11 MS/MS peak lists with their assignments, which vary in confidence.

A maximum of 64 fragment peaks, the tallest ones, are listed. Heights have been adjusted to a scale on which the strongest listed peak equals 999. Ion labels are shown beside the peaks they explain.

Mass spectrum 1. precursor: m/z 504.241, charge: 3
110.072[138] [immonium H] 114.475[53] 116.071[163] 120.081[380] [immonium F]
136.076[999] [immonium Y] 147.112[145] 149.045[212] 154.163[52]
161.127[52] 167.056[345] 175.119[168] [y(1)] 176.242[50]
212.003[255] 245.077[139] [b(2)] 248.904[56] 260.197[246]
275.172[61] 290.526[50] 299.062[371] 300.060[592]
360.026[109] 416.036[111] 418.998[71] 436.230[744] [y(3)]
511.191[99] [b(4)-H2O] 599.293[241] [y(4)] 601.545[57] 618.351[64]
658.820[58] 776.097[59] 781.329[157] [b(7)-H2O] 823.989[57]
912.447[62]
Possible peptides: {"EDFHVGNLYFNR": "90%"}
Mods: none
Calculated monoisotopic mass: 1509.7001 Da
From protein: 1-pyrroline-5-carboxylate dehydrogenase (rocA, P39634)
Position in protein: 461-472
Organism: Bacillus subtilis
Residues whose order the peaks leave open: E1-D2, F3-L8, F10-N11

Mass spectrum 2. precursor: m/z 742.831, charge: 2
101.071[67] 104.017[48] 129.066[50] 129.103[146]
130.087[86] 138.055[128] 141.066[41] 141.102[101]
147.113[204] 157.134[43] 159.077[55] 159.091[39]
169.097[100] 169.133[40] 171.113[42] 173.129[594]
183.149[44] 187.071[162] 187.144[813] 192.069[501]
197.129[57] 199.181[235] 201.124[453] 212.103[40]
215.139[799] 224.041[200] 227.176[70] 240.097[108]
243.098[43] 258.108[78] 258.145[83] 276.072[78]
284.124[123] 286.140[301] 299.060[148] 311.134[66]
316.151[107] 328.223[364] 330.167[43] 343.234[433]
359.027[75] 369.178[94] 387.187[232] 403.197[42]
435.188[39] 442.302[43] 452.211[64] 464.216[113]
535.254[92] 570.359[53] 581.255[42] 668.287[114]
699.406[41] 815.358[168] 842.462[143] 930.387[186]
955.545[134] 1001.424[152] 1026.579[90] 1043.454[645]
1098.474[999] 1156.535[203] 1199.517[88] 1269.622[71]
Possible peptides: no confident match

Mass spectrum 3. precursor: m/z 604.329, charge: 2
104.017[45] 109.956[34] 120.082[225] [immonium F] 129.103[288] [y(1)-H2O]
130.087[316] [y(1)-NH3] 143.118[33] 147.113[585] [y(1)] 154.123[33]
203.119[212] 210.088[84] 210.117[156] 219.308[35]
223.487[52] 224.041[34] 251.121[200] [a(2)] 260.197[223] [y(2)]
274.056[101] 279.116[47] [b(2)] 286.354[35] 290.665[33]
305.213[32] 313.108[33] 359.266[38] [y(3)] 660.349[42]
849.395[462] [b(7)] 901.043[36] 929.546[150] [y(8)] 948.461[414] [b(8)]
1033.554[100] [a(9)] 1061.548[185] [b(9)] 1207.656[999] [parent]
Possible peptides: {"FMALRDDVLK": "90%"}
Mods: none
Calculated monoisotopic mass: 1206.6431 Da
From protein: Isoleucine--tRNA ligase (ileS, Q45477)
Position in protein: 802-811
Organism: Bacillus subtilis
Residues whose order the peaks leave open: F1-M2, A3-D7

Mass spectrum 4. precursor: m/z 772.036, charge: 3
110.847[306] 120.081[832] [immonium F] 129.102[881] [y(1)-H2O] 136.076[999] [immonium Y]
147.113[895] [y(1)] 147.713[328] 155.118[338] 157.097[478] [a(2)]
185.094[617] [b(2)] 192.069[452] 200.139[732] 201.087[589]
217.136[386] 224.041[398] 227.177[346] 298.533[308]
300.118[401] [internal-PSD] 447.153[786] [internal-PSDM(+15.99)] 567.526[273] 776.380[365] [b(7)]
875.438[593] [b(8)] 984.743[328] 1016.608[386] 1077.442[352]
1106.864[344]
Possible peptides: {"SPFTTIEVLPSDM(+15.99)GGNYDNLK": "60%", "something else": "40%"}

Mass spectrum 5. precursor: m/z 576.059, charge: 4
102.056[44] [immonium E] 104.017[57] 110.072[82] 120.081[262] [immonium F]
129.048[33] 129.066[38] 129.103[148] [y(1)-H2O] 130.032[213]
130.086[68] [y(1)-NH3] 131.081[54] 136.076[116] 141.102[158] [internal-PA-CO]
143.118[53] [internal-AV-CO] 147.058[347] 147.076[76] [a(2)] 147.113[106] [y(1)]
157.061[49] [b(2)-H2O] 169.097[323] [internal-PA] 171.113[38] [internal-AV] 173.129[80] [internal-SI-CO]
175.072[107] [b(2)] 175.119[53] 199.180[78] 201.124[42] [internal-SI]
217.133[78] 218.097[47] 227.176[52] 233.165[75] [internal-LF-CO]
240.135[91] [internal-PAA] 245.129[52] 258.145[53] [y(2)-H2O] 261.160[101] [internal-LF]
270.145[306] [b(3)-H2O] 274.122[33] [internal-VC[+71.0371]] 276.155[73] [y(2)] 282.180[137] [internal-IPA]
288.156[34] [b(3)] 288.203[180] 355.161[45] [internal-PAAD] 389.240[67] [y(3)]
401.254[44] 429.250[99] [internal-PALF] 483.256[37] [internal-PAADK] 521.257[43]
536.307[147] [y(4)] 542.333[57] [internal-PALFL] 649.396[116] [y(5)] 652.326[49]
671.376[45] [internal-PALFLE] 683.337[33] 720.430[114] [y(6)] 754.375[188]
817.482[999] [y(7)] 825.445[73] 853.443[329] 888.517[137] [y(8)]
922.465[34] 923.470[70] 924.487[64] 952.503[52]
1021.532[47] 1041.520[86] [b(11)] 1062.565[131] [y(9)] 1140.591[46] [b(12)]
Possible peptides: {"SSIPAADKAEAVVC[+71.0371]APALFLEK": "90%"}
From protein: Triosephosphate isomerase (tpiA, P27876)
Position in protein: 28-49
Organism: Bacillus subtilis

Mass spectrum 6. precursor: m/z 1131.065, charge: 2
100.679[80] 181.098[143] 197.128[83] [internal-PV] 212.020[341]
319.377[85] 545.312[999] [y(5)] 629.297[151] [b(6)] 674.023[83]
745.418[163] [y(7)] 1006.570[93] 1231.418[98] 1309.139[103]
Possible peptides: {"MADPTIVEEVM(+15.99)NAVSIPVMAK": "55%", "something else": "45%"}

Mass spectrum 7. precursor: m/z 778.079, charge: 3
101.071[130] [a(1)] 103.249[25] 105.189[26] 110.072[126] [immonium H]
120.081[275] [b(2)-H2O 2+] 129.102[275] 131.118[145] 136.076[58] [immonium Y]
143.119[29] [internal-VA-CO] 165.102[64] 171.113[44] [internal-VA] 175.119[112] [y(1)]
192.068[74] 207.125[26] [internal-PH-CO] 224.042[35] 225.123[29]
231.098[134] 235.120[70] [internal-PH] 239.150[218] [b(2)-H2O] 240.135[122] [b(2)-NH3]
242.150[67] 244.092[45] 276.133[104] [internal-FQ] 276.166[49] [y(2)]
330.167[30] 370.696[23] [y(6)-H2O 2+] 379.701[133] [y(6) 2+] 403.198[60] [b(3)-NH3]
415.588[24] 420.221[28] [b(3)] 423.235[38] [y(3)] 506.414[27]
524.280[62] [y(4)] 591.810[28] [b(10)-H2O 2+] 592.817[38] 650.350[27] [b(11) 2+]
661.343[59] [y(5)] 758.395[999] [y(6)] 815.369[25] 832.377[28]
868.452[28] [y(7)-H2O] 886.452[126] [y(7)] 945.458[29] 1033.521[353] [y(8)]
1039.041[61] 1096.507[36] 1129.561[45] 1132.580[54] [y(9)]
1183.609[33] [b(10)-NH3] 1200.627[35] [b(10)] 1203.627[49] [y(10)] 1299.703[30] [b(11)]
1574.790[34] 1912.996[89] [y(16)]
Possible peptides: {"QKYPDREIVAVFQPHTFTR": "99%"}
Mods: none
Calculated monoisotopic mass: 2331.2124 Da
From protein: UDP-N-acetylmuramate--L-alanine ligase (murC, P40778)
Position in protein: 329-347
Organism: Bacillus subtilis
Residues whose order the peaks leave open: Q1-Y3, P4-V9

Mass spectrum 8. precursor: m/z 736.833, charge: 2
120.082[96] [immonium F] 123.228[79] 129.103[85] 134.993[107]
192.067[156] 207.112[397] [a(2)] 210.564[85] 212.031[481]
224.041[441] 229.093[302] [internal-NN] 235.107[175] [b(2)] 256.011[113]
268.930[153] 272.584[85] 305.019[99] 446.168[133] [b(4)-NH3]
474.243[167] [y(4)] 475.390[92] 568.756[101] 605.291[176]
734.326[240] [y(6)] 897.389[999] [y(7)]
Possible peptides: {"SFNNIYEMANNR": "90%"}
Mods: none
Calculated monoisotopic mass: 1471.6514 Da
From protein: Cryptic catabolic NAD-specific glutamate dehydrogenase GudB (gudB, P50735)
Position in protein: 390-401
Organism: Bacillus subtilis
Residues whose order the peaks leave open: S1-F2, N3-I5, E7-M8, A9-R12

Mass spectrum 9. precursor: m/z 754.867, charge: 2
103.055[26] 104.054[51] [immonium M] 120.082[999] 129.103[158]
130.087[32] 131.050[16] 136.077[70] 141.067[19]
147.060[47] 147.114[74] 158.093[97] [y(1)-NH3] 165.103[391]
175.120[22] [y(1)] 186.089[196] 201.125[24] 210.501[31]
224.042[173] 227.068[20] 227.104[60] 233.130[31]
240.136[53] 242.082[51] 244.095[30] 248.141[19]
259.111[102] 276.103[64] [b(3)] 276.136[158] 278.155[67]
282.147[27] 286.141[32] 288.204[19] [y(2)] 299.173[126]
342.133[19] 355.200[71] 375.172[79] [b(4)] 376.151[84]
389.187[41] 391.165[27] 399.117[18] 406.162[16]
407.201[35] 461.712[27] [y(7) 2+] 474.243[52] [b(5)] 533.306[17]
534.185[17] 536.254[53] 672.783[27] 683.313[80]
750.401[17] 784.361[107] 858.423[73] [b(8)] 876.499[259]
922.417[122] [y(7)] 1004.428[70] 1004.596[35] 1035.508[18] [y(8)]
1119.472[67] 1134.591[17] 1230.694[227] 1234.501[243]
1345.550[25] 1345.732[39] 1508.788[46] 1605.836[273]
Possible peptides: {"SGMVVIPC[+71.0371]SEM[+15.9949]LR": "90%"}
From protein: Uncharacterized acyl--CoA ligase YtcI (ytcI, C0SPB0)
Position in protein: 90-102
Organism: Bacillus subtilis

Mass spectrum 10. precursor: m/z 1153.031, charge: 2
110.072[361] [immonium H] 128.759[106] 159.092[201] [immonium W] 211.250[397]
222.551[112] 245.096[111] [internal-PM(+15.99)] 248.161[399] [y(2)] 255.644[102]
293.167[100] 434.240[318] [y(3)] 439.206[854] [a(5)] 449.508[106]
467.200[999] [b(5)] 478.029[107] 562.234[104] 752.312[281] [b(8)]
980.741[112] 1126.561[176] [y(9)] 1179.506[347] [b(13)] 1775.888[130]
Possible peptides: {"ANSGHPGMPMGAAPM(+15.99)AYTLWTK": "60%", "something else": "40%"}

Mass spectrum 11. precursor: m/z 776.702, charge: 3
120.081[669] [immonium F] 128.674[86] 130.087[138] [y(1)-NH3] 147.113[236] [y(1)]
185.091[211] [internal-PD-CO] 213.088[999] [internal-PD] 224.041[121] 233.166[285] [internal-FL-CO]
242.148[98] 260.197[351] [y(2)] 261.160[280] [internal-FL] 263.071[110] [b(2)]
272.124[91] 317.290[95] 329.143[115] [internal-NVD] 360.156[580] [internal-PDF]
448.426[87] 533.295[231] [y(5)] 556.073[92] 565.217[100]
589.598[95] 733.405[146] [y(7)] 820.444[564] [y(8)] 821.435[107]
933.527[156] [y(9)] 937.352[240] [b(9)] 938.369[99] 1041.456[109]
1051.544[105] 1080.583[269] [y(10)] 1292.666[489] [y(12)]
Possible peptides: {"M(+15.99)DSTSANVDVPDFLSSLTGDIK": "90%"}
Mods: oxidation on M1
Calculated monoisotopic mass: 2327.0839 Da
From protein: Glutamyl-tRNA(Gln) amidotransferase subunit A (gatA, O06491)
Position in protein: 236-257
Organism: Bacillus subtilis
Residues whose order the peaks leave open: M1-D2, S3-D9, P11-D12, S16-L17, T18-D20

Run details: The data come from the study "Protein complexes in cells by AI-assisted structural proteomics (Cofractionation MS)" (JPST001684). The sample under study is from Bacillus subtilis subsp. subtilis str. 168. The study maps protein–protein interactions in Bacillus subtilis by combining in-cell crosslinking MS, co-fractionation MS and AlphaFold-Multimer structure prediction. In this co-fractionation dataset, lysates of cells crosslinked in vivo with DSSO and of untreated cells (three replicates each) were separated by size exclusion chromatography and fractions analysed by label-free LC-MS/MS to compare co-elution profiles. Proteins were digested with trypsin. Source instrument: Q Exactive.